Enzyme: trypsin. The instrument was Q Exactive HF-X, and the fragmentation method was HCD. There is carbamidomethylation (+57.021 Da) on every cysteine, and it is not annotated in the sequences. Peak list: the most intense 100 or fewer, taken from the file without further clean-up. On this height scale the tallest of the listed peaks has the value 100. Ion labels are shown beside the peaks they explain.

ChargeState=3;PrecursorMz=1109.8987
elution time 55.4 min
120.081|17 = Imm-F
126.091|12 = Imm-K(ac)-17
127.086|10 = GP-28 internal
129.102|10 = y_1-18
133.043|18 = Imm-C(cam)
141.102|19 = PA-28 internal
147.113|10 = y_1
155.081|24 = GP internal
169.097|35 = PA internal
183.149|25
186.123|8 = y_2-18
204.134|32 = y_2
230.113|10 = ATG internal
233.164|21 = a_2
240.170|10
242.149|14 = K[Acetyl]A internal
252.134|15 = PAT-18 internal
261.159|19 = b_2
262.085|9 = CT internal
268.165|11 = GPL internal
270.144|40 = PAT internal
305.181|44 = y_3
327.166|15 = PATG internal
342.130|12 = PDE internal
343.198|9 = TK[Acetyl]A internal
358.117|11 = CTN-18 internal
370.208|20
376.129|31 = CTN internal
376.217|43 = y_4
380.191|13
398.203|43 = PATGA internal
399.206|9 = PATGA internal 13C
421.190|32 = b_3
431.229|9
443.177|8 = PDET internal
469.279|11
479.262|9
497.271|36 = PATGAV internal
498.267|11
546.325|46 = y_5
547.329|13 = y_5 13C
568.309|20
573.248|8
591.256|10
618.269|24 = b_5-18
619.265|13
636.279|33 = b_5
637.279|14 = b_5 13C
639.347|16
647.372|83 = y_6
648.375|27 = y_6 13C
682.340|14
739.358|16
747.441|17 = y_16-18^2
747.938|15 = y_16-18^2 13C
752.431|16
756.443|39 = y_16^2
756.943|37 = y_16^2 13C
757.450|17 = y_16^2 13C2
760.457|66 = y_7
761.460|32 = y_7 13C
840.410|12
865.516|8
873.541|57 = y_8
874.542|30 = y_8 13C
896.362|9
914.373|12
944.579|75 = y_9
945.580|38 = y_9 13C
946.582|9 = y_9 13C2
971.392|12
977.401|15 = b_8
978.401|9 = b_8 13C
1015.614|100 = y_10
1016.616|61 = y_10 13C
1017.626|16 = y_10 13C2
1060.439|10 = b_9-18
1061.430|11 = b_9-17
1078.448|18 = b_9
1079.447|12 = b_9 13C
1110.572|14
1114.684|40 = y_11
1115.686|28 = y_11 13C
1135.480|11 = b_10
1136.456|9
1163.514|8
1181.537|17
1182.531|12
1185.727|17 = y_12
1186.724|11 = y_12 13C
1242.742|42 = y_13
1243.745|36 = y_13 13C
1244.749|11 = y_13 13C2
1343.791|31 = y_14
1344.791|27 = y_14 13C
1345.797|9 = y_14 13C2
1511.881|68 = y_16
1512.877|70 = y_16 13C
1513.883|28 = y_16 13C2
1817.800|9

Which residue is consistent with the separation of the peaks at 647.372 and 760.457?
The peaks are 113.085 apart, matching leucine or isoleucine (L/I) with residue mass 113.084.

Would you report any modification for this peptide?
Yes, record acetylation on K29.

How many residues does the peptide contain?
Number of residues: 33.

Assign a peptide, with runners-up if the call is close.
  FICTNPDETGPSTEGPLPATGAVAALITK[Acetyl]ATGK, probability 99%